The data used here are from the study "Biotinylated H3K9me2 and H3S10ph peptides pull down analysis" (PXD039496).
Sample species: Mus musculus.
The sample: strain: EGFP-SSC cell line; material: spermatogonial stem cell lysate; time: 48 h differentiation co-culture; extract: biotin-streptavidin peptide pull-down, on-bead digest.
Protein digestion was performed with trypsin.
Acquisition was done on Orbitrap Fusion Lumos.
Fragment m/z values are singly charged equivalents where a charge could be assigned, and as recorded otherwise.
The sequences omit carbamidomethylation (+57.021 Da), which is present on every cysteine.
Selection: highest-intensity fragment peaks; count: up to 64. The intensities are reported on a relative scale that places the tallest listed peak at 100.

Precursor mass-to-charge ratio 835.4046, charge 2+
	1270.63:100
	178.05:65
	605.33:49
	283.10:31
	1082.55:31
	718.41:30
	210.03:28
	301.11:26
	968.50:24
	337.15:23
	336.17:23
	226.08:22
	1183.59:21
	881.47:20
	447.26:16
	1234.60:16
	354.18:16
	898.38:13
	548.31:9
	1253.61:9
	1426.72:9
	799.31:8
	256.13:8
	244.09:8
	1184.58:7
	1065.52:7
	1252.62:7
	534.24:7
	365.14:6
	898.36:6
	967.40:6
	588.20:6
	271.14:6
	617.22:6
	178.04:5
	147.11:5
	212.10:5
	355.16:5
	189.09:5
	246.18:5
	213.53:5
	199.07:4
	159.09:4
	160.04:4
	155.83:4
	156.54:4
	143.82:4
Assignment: ENGVSTNSYLGTSNVK
ID confidence: 0.99
PTMs: none
Formula: C69H112N20O28
Precursor error: -0.5 ppm
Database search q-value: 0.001
Protein match: Replication factor C subunit 1 (Rfc1, P35601)
Position in protein: 126-141
Protein's organism: Mus musculus
Annotated peaks: 147.11 is y1+, 246.18 is y2+, 447.26 is y4+, 548.31 is y5+, 605.33 is y6+, 718.41 is y7+, 881.47 is y8+, 968.50 is y9+, 1082.55 is y10+, 1183.59 is y11+, 1270.63 is y12+, 1426.72 is y14+, 244.09 is b2+, 301.11 is b3+, 1065.52 is y10-NH3+, 1252.62 is y12-H2O+, 1253.61 is y12-NH3+, 226.08 is b2-H2O+, 283.10 is b3-H2O+, 189.09 is int. ST, 271.14 is int. NGV, 365.14 is int. NSY